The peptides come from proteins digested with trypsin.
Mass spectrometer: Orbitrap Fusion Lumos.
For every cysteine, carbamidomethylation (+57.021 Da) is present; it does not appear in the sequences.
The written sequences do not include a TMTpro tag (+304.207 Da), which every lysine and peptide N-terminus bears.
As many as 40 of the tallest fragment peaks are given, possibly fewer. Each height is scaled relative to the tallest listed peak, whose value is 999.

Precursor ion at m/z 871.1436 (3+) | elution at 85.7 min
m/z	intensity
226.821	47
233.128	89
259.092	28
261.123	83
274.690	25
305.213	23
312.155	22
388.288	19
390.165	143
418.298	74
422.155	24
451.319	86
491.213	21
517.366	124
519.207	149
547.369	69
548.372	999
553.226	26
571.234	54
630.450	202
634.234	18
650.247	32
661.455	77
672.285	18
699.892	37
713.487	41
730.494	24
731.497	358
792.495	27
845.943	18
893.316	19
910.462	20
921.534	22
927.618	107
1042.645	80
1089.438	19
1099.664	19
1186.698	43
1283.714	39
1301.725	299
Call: LVITPVDGSDPYEEMIPK
How sure: 99%
Modifications: only the fixed ones
Calculated mass: 2610.4112 Da
Precursor mass error: -0.8 ppm
Explained intensity: 90%
Bond coverage: 14 of 17
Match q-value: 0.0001
Fragment matches: 233.128 [int(PY-CO)]; 259.092 [int(EE)]; 261.123 [int(PY)]; 274.690 [y2++]; 305.213 [cleaved tag]; 312.155 [int(PVD)]; 390.165 [int(PYE)]; 418.298 [b1]; 422.155 [int(YEE)]; 451.319 [y1]; 517.366 [b2]; 519.207 [int(PYEE)]; 548.372 [y2]; 571.234 [int(PVDGSD)]; 630.450 [b3]; 650.247 [int(PYEEM)]; 661.455 [y3]; 713.487 [b4-H2O]; 731.497 [b4]; 792.495 [y4]; 921.534 [y5]; 927.618 [b6]; 1042.645 [b7]; 1099.664 [b8]; 1186.698 [b9]; 1283.714 [b10-H2O]; 1301.725 [b10]